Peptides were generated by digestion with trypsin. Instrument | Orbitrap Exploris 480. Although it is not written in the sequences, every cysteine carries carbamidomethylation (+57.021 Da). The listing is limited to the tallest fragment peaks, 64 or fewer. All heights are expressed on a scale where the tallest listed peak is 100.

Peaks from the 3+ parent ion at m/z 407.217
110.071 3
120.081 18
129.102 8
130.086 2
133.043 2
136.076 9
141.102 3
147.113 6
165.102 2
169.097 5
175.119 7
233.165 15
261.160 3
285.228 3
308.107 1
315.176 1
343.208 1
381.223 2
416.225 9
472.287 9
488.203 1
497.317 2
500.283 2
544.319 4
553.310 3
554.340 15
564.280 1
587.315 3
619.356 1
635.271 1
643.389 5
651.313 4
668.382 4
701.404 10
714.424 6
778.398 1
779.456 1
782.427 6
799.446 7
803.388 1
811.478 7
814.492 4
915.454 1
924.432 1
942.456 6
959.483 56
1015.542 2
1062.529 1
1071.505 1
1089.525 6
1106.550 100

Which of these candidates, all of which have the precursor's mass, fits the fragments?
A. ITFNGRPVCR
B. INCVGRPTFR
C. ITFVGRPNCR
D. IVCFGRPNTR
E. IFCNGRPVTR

Answer: E
Matching b and y ions: 2 for A, 2 for B, 2 for C, 2 for D and 7 for E.

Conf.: very high
Interpreted peaks:
120.081,Imm-F
133.043,Imm-C(cam)
175.119,y1
233.165,a2
261.160,b2
308.107,FC internal
343.208,y6(2+)
472.287,y4
488.203,CNGR internal
668.382,y6-17
782.427,y7-17
799.446,y7
942.456,y8-17
959.483,y8
1089.525,y9-17
1106.550,y9